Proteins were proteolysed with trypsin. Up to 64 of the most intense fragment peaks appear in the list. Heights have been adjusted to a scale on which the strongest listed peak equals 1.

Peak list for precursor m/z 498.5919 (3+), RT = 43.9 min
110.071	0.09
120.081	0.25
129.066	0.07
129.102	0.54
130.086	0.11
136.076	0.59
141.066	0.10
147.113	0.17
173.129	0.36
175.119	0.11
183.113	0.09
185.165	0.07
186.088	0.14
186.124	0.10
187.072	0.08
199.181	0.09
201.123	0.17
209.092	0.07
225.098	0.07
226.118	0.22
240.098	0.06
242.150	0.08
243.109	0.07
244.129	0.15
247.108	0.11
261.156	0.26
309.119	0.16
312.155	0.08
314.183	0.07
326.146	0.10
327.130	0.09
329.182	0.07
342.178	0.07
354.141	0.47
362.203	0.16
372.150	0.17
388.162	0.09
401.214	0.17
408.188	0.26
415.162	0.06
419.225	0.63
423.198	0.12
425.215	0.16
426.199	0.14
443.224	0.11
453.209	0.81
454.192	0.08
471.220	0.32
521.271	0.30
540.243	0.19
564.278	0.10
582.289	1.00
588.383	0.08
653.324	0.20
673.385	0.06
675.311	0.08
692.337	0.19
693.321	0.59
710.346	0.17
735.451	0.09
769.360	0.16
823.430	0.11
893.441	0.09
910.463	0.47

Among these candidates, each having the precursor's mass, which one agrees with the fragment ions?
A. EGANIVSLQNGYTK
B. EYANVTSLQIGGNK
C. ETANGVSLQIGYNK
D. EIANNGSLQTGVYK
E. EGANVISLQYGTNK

Option E.

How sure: 99%
Ion assignments: {"GA internal": 129.066, "y_1-H2O": 129.102, "y_1-NH3": 130.086, "immonium Y": 136.076, "y_1": 147.113, "IS-CO internal": 173.129, "IS-H2O internal": 183.113, "AN internal": 186.088, "b_2": 187.072, "IS internal": 201.123, "b_3-H2O": 240.098, "LQ internal": 242.150, "GAN internal": 243.109, "y_2-NH3": 244.129, "y_2": 261.156, "SLQ internal": 329.182, "GANV internal": 342.178, "b_4-H2O": 354.141, "y_3": 362.203, "b_4": 372.150, "y_4-H2O": 401.214, "y_4": 419.225, "a_5": 443.224, "b_5-H2O": 453.209, "b_5-NH3": 454.192, "b_5": 471.220, "y_5-H2O": 564.278, "y_5": 582.289, "b_7-H2O": 653.324, "y_6-H2O": 692.337, "y_6-NH3": 693.321, "y_6": 710.346, "y_7": 823.430, "y_8-NH3": 893.441, "y_8": 910.463}